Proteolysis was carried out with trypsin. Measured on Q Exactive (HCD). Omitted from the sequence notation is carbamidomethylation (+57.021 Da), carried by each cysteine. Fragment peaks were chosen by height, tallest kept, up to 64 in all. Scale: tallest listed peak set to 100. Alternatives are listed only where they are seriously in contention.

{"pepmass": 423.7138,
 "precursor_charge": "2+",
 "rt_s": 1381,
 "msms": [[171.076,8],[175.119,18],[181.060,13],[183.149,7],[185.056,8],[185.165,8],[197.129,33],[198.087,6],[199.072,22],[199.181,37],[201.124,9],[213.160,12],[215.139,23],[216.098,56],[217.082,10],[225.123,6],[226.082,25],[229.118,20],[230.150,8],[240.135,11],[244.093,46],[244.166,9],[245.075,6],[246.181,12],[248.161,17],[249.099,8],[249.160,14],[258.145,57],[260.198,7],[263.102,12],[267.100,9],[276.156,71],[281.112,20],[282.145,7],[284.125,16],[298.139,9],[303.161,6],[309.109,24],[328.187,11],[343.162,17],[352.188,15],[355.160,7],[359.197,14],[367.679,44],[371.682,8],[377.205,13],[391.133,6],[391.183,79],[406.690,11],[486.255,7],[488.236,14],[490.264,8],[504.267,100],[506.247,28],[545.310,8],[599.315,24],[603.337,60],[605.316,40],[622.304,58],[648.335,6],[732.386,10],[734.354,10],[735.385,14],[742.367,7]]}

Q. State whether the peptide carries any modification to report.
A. Nope.

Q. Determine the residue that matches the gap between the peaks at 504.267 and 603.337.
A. Peak-to-peak difference 99.070; matches valine (V), residue mass 99.068.

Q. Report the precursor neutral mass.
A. Result 845.413 Da; calc: (m/z − 1.00728) × 2.

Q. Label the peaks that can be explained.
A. y2 276.16 | y3 391.18 | y4 504.27 | y5 603.34 | y6 732.39 | b2 244.09 | b3 343.16 | y2-H2O 258.15 | y4-H2O 486.26 | b2-H2O 226.08 | a2 216.10 | internal VI-CO 185.17 | internal EV-CO 201.12 | internal VI 213.16 | internal DE-CO 217.08 | internal EV 229.12 | internal DE 245.08 | internal VID 328.19

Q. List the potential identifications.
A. NEVIDEK (confidence 0.98)

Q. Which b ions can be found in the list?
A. b2 and b3.

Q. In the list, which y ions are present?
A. y2, y3, y4, y5 and y6.

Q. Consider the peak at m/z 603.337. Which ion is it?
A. m/z: 603.337 | Ion: y5 | Description: the last 5 residues (VIDEK), charge 1+